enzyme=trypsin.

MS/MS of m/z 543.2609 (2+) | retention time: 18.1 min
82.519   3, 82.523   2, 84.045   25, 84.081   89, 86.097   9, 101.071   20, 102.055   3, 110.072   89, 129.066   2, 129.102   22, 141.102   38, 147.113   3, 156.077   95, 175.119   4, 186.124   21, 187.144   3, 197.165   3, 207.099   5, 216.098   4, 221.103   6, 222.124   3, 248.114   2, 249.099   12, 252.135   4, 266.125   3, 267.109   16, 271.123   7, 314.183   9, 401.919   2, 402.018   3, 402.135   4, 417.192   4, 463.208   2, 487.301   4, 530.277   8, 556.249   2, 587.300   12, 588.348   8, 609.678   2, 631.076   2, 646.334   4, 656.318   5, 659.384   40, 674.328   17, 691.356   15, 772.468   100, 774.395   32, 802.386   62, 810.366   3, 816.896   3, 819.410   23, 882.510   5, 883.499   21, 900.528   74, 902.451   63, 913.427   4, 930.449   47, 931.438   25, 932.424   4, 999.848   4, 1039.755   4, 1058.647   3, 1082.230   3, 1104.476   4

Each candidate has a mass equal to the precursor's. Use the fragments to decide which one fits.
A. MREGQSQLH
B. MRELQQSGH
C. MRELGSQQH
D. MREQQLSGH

Choice C (MRELGSQQH). A count of matched b and y ions gives 3 for A, 5 for B, 8 for C and 3 for D.

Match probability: 0.99
Peak identities: y1 (156.077) | immonium H (110.072) | a8 (902.451) | b7 (802.386) | b8 (930.449) | a7 (774.395) | immonium E-H2O (84.045) | immonium Q (101.071) | b6 (674.328) | y2-NH3 (267.109) | b5 (587.300) | immonium L/I (86.097) | b4 (530.277) | b2-NH3 (271.123) | b6-H2O (656.318) | b8-NH3 (913.427) | b3 (417.192) | a6 (646.334) | y2-H2O (266.125) | immonium E (102.055) | y5 (556.249)